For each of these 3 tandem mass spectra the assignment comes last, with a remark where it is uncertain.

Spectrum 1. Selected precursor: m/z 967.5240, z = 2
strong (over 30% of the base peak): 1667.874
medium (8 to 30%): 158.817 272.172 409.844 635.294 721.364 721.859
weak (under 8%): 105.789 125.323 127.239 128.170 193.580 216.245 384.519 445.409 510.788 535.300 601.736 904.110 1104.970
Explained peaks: no ion series assigned
Interpretation: not identified

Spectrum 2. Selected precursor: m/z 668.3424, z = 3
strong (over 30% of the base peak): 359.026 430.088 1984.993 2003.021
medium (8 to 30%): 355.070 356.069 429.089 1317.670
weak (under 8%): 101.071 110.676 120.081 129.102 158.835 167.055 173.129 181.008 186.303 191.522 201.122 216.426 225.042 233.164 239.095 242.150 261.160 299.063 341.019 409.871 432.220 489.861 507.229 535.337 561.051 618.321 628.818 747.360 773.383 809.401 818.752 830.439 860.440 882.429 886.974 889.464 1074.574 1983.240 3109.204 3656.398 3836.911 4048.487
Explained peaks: no ion series assigned
Interpretation: no peptide assigned

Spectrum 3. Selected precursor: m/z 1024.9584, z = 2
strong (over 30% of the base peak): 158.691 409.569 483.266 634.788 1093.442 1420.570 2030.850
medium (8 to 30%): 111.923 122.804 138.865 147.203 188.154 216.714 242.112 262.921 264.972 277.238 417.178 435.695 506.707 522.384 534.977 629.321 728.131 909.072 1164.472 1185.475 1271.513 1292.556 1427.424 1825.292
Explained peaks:
b4	417.178
y5	483.266
b6	629.321
y11	1093.442
y12	1164.472
y13	1292.556
y14	1420.570
Interpretation: TPMSVLQQAGGSM[Oxidation]M[Oxidation]DGPGPR [good, 90%]

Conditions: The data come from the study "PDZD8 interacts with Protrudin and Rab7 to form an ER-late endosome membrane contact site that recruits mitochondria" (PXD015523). Origin (species): Homo sapiens. DSP-crosslinked HCT116 lysates; antibody pull-down on protein G magnetic beads, on-column trypsin digestion, C18 StageTips; 50 cm PepMap column, 140 min gradient, Q Exactive Plus, data-dependent top-10 HCD; MaxQuant/Andromeda peak lists. Protein cleavage by trypsin. MS used: Q Exactive Plus. Fragment m/z values are singly charged equivalents where a charge could be assigned, and as recorded otherwise.